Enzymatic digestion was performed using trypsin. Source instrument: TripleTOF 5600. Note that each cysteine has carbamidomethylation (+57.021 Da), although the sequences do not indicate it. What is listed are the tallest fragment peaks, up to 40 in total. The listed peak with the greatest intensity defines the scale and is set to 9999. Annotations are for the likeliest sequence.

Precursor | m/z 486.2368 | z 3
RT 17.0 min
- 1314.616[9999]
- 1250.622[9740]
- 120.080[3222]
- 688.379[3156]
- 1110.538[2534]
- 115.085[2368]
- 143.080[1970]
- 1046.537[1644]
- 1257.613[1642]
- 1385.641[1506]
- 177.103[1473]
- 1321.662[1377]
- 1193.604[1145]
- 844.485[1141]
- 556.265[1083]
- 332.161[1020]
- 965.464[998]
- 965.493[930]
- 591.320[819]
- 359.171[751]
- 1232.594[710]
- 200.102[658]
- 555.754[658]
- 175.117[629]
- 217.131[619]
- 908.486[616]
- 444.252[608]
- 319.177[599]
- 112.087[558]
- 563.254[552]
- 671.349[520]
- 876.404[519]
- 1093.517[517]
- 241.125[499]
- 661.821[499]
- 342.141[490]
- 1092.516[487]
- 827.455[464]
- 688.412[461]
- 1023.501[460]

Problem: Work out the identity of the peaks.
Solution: 175.117: y1 +R, 908.486: y7, 1023.501: y8 +D, 1110.538: y9 +S, 555.754: y9++, 1257.613: y10 +F, 1314.616: y11 +G, 1385.641: y12 +A, 143.080: b2 +AA, 200.102: b3 +G, 444.252: y4-CH4SO, 591.320: y5-CH4SO, 688.379: y6-CH4SO, 844.485: y7-CH4SO, 1046.537: y9-CH4SO, 1092.516: y9-H2O, 1093.517: y9-NH3, 1193.604: y10-CH4SO, 1250.622: y11-CH4SO, 1321.662: y12-CH4SO, 115.085: a2, 332.161: int. PFS, 359.171: int. SDR, 112.087: R-NH3 immonium, 120.080: F immonium

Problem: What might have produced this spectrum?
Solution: AAGFSDRPFSVM[+15.9949]R [99%]

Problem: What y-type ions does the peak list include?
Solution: y1, y7, y8, y9, y10, y11 and y12.

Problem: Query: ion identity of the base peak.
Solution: You are looking at y11 at m/z 1314.616, which corresponds to the last 11 residues (GFSDRPFSVMR), charge 1+.

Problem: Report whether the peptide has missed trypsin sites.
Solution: No missed sites.

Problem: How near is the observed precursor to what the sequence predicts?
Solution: theoretical_mz=486.2382; error=-3.0 ppm.